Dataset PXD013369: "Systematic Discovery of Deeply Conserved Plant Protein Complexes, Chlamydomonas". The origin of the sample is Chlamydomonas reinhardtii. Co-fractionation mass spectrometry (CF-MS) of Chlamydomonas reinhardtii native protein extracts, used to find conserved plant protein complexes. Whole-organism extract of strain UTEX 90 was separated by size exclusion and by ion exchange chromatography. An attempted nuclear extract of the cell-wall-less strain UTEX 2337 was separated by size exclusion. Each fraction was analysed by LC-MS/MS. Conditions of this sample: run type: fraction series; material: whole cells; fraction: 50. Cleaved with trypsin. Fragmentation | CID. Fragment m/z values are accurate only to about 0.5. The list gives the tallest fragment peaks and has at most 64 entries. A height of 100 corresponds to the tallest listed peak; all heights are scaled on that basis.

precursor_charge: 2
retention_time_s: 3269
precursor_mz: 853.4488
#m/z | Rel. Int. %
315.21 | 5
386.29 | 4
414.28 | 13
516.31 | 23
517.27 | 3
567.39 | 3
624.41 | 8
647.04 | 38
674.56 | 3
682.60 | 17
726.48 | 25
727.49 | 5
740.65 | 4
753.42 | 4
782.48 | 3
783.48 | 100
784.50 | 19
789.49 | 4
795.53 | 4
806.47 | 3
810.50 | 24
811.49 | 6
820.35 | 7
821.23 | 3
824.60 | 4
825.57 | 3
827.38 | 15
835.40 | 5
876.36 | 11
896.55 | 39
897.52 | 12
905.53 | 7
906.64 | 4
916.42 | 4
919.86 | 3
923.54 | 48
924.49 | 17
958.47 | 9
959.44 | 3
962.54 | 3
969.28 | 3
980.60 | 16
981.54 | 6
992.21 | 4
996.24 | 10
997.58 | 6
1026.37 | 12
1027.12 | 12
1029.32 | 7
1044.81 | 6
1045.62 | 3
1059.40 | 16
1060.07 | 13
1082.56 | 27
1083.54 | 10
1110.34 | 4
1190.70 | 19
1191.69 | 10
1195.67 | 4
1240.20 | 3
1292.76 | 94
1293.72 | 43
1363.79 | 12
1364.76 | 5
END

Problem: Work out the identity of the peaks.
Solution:
516.31 y(4)
726.48 y(6) +PL
783.48 y(7) +G
896.55 y(8) +L
1082.56 y(9) +W
1195.67 y(10) +L
1292.76 y(11) +P
647.04 y(11)^2
1363.79 y(12) +A
682.60 y(12)^2
789.49 y(14)^2 +DV
414.28 b(5)
624.41 b(7) +PL
810.50 b(8) +W
923.54 b(9) +L
980.60 b(10) +G
1190.70 b(12) +PL
905.53 b(9)-18
962.54 b(10)-18
315.21 a(4)
386.29 a(5)
782.48 a(8)
517.27 y(4)+i
727.49 y(6)+i
784.50 y(7)+i
811.49 b(8)+i
897.52 y(8)+i
906.64 b(9)-18+i
924.49 b(9)+i
981.54 b(10)+i
1083.54 y(9)+i
1191.69 b(12)+i
1293.72 y(11)+i
1364.76 y(12)+i

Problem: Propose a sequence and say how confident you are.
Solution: AGDVAPLWLGPLPEDR
Chance of being right: 99%

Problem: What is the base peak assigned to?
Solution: m/z 783.48 = y(7); the last 7 residues (GPLPEDR), charge 1+.